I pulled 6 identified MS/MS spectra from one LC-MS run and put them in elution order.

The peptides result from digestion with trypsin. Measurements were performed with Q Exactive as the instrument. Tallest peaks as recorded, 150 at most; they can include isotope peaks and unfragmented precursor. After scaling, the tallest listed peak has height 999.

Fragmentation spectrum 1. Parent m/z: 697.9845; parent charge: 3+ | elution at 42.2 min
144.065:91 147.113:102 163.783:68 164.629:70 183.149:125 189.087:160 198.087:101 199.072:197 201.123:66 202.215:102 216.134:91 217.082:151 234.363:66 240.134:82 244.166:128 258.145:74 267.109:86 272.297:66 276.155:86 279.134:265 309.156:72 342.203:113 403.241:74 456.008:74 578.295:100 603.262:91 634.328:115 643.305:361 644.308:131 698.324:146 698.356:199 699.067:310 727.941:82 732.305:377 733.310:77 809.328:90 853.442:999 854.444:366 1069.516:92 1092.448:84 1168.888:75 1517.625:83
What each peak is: 147.113 (y1 +K) | 276.155 (y2 +E) | 643.305 (y5 +THE) | 853.442 (y7 +PL) | 1069.516 (y9 +SE) | 144.065 (b1 +(ac)-T) | 603.262 (b5) | 732.305 (b6 +E) | 258.145 (y2-H2O) | 1092.448 (b10-H2O) | 189.087 (internal-SE-CO) | 199.072 (internal-SE-H2O) | 216.134 (internal-SK) | 217.082 (internal-SE) | 267.109 (internal-HE) | 578.295 (internal-PLTHE) | 644.308 (y5 iso1) | 733.310 (b6 iso1) | 854.444 (y7 iso1)
Candidates, best first: {"(ac)-TSKEDEYGASEPLTHEEK": "90%"}
Calculated monoisotopic mass: 2090.9280 Da
Share of listed intensity explained: 59%
Bond coverage: 8 of 17
Precursor neutral mass: 2090.932 Da
Order not shown by the fragments: S2-D5, Y7-A9, S10-E11, P12-L13, T14-E16

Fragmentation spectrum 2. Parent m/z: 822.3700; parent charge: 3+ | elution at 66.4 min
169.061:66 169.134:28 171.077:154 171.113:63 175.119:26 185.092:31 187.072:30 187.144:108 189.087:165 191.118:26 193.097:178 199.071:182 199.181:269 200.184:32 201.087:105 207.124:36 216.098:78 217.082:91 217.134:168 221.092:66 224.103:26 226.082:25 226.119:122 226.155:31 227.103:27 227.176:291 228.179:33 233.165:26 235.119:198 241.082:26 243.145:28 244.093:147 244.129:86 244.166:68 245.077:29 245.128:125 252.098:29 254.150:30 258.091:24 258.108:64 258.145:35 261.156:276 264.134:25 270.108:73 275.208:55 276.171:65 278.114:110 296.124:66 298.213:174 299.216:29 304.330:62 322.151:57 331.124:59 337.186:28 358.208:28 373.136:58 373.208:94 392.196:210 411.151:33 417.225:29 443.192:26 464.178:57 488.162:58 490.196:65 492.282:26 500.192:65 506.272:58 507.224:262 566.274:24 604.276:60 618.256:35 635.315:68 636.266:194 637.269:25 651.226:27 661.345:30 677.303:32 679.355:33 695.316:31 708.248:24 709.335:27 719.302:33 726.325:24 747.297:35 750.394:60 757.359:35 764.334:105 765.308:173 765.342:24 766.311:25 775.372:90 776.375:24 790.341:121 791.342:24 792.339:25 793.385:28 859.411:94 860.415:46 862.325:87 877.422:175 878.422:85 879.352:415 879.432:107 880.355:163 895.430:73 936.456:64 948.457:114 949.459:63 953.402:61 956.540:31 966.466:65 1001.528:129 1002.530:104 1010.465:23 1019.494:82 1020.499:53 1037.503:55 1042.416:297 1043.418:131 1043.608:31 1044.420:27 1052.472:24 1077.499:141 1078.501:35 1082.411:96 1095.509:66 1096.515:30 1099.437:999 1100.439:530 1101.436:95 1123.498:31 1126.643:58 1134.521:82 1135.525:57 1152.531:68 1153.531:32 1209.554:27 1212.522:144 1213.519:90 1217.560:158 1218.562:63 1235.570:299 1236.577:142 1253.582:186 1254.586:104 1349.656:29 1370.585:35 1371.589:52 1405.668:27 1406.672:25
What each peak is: 261.156 (y2 +NK) | 392.196 (y3 +M) | 507.224 (y4 +D) | 636.266 (y5 +E) | 765.308 (y6 +E) | 879.352 (y7 +N) | 1042.416 (y8 +Y) | 1099.437 (y9 +G) | 1212.522 (y10 +I) | 1370.585 (y12 +GT) | 217.082 (b2 +ES) | 695.316 (b6) | 895.430 (b8 +SI) | 966.466 (b9 +A) | 1095.509 (b10 +E) | 1152.531 (b11 +G) | 1253.582 (b12 +T) | 243.145 (y2-H2O) | 244.129 (y2-NH3) | 490.196 (y4-NH3) | 618.256 (y5-H2O) | 747.297 (y6-H2O) | 862.325 (y7-NH3) | 1082.411 (y9-NH3) | 199.071 (b2-H2O) | 296.124 (b3-H2O) | 443.192 (b4-H2O) | 677.303 (b6-H2O) | 764.334 (b7-H2O) | 877.422 (b8-H2O) | 948.457 (b9-H2O) | 1077.499 (b10-H2O) | 1134.521 (b11-H2O) | 1235.570 (b12-H2O) | 1405.668 (b14-H2O) | 189.087 (a2) | 169.061 (internal-EG-H2O) | 171.113 (internal-IG) | 185.092 (internal-SP) | 187.072 (internal-EG) | 193.097 (internal-GY-CO) | 201.087 (internal-AE) | 207.124 (internal-PH-CO) | 216.098 (internal-NE-CO) | 217.134 (internal-PF-CO) | 221.092 (internal-GY) | 226.082 (internal-NE-H2O) | 235.119 (internal-PH) | 244.093 (internal-NE) | 245.077 (internal-ED) | 245.128 (internal-PF) | 258.108 (internal-AEG) | 278.114 (internal-YN) | 322.151 (internal-PHS) | 373.136 (internal-NEE) | 464.178 (internal-GYNE) | 488.162 (internal-NEED) | 506.272 (internal-PHSIA) | 566.274 (internal-PFPHS) | 635.315 (internal-PHSIAE) | 679.355 (internal-PFPHSI) | 637.269 (y5 iso1) | 765.342 (b7-H2O iso1) | 766.311 (y6 iso1) | 878.422 (b8-H2O iso1) | 880.355 (y7 iso1) | 949.459 (b9-H2O iso1) | 1043.418 (y8 iso1) | 1044.420 (y8 iso2) | 1078.501 (b10-H2O iso1) | 1096.515 (b10 iso1) | 1100.439 (y9 iso1) | 1101.436 (y9 iso2) | 1135.525 (b11-H2O iso1) | 1153.531 (b11 iso1) | 1213.519 (y10 iso1) | 1236.577 (b12-H2O iso1) | 1254.586 (b12 iso1) | 1371.589 (y12 iso1) | 1406.672 (b14-H2O iso1)
Candidates, best first: {"ESPFPHSIAEGTIGYNEEDMNK": "99%"}
Calculated monoisotopic mass: 2464.0853 Da
Share of listed intensity explained: 69%
Bond coverage: 15 of 21
Precursor neutral mass: 2464.088 Da
Order not shown by the fragments: E1-S2, P3-H6, S7-I8, N21-K22

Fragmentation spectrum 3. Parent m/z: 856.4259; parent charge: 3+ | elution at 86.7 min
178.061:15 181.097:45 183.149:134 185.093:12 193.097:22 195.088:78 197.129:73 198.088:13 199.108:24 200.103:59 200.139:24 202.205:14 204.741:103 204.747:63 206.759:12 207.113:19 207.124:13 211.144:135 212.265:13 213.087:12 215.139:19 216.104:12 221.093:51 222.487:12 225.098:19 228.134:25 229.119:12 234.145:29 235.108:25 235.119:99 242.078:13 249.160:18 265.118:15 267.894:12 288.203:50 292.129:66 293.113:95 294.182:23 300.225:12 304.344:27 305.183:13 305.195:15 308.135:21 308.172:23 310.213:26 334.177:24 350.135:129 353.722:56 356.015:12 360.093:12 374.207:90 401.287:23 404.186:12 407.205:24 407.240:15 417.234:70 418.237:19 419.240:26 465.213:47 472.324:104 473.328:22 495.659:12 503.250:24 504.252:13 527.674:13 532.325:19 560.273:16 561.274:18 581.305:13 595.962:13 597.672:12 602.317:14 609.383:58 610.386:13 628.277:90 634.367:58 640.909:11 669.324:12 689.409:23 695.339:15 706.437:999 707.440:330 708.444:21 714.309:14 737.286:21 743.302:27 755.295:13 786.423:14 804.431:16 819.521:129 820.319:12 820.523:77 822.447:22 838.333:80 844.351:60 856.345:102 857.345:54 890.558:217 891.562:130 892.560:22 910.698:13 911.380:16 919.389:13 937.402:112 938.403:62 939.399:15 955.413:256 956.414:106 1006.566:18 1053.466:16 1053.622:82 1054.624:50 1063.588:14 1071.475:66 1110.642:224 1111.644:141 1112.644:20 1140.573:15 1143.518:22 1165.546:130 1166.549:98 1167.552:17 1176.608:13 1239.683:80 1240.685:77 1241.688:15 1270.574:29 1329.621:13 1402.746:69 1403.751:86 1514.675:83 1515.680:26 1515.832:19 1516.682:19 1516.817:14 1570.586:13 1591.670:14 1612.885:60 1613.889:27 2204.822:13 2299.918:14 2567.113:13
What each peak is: 234.145 (y2 +SK) | 305.183 (y3 +A) | 465.213 (y4 +C(cam)) | 628.277 (y5 +Y) | 743.302 (y6 +D) | 844.351 (y7 +T) | 1071.475 (y9 +NL) | 1270.574 (y12 +GAA) | 195.088 (b2 +GH) | 308.172 (b3 +I) | 407.240 (b4 +V) | 634.367 (b6 +NI) | 822.447 (b8 +TS) | 1006.566 (b10 +LA) | 1063.588 (b11 +G) | 1053.466 (y9-H2O) | 804.431 (b8-H2O)
Candidates, best first: {"GHIVNITSLAGSFGAANLTDYC(cam)ASK": "90%"}
Calculated monoisotopic mass: 2566.2486 Da
Share of listed intensity explained: 8%
Bond coverage: 15 of 24
Precursor neutral mass: 2566.256 Da
Order not shown by the fragments: G1-H2, N5-I6, T7-S8, L9-A10, S12-F13, G14-A16, N17-L18, S24-K25

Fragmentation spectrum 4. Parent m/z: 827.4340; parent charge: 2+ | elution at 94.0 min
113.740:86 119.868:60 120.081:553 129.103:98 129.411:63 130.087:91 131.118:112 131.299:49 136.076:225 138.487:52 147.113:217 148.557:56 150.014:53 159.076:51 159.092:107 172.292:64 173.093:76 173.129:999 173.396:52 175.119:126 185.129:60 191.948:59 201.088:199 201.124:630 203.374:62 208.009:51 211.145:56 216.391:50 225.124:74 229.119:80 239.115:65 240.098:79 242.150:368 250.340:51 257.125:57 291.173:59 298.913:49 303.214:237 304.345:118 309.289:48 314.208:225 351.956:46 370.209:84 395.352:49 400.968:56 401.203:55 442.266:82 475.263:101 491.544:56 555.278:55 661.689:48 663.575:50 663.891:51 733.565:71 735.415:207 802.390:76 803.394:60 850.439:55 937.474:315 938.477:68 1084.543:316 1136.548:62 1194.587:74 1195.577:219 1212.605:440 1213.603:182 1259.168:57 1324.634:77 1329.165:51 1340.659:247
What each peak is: 147.113 (y1 +K) | 303.214 (y2 +R) | 475.263 (y4 +GD) | 735.415 (y6 +FL) | 850.439 (y7 +D) | 937.474 (y8 +S) | 1084.543 (y9 +F) | 1212.605 (y10 +Q) | 1340.659 (y11 +Q) | 201.124 (b2 +SI) | 314.208 (b3 +L) | 442.266 (b4 +Q) | 129.103 (y1-H2O) | 130.087 (y1-NH3) | 1194.587 (y10-H2O) | 1195.577 (y10-NH3) | 173.129 (a2) | 242.150 (internal-LQ) | 257.125 (internal-QQ) | 370.209 (internal-LQQ) | 120.081 (imm(F)) | 938.477 (y8 iso1) | 1213.603 (y10 iso1)
Candidates, best first: {"SILQQFSDFLGDRK": "99%"}
Calculated monoisotopic mass: 1652.8522 Da
Share of listed intensity explained: 64%
Bond coverage: 10 of 13
Precursor neutral mass: 1652.853 Da
Order not shown by the fragments: S1-I2, F9-L10, G11-D12

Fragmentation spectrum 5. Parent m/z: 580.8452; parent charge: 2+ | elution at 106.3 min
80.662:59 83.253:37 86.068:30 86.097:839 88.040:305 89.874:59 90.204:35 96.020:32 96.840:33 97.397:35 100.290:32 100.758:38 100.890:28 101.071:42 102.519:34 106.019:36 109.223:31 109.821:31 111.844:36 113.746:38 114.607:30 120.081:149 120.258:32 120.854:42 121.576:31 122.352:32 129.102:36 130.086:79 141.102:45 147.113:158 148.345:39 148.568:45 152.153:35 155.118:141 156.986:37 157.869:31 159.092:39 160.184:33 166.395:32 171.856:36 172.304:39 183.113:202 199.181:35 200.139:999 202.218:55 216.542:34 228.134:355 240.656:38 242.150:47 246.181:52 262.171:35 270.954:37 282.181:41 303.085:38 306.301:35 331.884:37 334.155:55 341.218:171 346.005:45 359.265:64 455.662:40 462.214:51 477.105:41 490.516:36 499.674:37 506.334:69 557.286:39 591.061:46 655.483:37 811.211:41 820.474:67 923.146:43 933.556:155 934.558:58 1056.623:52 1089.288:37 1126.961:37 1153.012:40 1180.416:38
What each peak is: 147.113 (y1 +K) | 246.181 (y2 +V) | 359.265 (y3 +L) | 506.334 (y4 +F) | 820.474 (y6 +QW) | 933.556 (y7 +L) | 228.134 (b2 +NL) | 341.218 (b3 +L) | 129.102 (y1-H2O) | 130.086 (y1-NH3) | 200.139 (a2) | 242.150 (internal-LQ) | 334.155 (internal-WF) | 462.214 (internal-QWF) | 86.097 (imm(L/I)) | 101.071 (imm(Q)) | 120.081 (imm(F)) | 159.092 (imm(W)) | 934.558 (y7 iso1)
Candidates, best first: {"NLLQWFLVK": "99%"}
Calculated monoisotopic mass: 1159.6754 Da
Share of listed intensity explained: 55%
Bond coverage: 6 of 8
Precursor neutral mass: 1159.676 Da
Order not shown by the fragments: N1-L2, Q4-W5

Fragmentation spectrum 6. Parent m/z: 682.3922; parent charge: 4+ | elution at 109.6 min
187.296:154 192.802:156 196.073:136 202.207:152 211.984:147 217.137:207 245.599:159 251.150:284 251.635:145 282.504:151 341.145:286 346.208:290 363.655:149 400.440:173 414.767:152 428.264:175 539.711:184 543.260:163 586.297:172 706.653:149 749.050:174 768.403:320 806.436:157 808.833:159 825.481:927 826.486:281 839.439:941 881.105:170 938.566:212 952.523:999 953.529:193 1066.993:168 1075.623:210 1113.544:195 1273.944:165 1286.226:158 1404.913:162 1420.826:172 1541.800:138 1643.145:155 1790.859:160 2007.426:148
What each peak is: 346.208 (y3 +AQK) | 825.481 (y8) | 938.566 (y9 +L) | 1075.623 (y10 +H) | 428.264 (b3 +KWL) | 768.403 (b7) | 839.439 (b8 +A) | 952.523 (b9 +L) | 251.150 (internal-IH) | 341.145 (internal-PAGD) | 826.486 (y8 iso1) | 953.529 (b9 iso1)
Candidates, best first: {"KWLPAGDALLQMITIHLPSPVVAQK": "90%"}
Calculated monoisotopic mass: 2725.5353 Da
Share of listed intensity explained: 51%
Bond coverage: 8 of 24
Precursor neutral mass: 2725.540 Da
Order not shown by the fragments: K1-L3, P4-D7, L10-I15, P18-V22, A23-K25